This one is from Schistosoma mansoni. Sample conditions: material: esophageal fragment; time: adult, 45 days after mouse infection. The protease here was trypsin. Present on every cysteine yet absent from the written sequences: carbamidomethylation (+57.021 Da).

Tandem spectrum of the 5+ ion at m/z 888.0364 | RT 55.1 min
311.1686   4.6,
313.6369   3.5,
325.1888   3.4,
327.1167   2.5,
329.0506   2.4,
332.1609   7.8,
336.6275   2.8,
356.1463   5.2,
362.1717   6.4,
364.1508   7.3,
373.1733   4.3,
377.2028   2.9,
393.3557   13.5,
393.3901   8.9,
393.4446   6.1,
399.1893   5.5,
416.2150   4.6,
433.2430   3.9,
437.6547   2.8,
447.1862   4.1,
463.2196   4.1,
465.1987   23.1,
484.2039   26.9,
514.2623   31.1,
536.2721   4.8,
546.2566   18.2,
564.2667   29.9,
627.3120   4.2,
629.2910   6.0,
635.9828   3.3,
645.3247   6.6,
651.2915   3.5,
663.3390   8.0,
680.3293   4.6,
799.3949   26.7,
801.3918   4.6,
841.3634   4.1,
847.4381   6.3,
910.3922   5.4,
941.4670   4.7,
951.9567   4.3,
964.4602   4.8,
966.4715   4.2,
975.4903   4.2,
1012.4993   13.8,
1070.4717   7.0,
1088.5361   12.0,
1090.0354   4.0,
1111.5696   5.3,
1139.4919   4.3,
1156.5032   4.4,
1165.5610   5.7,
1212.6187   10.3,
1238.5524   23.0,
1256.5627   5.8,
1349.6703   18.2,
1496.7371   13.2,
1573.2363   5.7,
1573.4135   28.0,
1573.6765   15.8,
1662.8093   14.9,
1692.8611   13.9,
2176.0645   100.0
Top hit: TTFDVVTQSGTVHCAQSVQTIPEEQPVFHTVNVGLDHTEK - good, 90%
Modified residues: only the fixed ones
Calculated monoisotopic mass: 4435.1390 Da
Precursor mass error: +1.5 ppm
Explained intensity: 66%
Bonds covered: 15 of 39
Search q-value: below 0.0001
Order taken from the database: T1-D4, T7-I21, P22-E23, E24-Q25, P26-V27, N32-V33, G34-L35, T38-K40
Fragment assignments: y(19)+ 2176.0645; y(4)+ 514.2623; b(5)+ 564.2667; int PEEQ 484.2039; y(7)+ 799.3949; b(4)+ 465.1987; y(12)+ 1349.6703; b(5)-H2O+ 546.2566; y(15)+ 1692.8611; y(9)+ 1012.4993; y(13)+ 1496.7371; y(19)++ 1088.5361; y(11)+ 1212.6187; b(6)+ 663.3390; b(3)-H2O+ 332.1609; int TFD 364.1508; b(6)-H2O+ 645.3247; int FDV 362.1717; y(5)+ 629.2910; y(10)+ 1111.5696; int PEE 356.1463; a(5)+ 536.2721; int VTQS 416.2150; int PEEQPV 680.3293; y(17)-H2O++ 966.4715; y(17)++ 975.4903; int TFDV 463.2196; b(4)-H2O+ 447.1862; int QPV 325.1888; y(3)+ 377.2028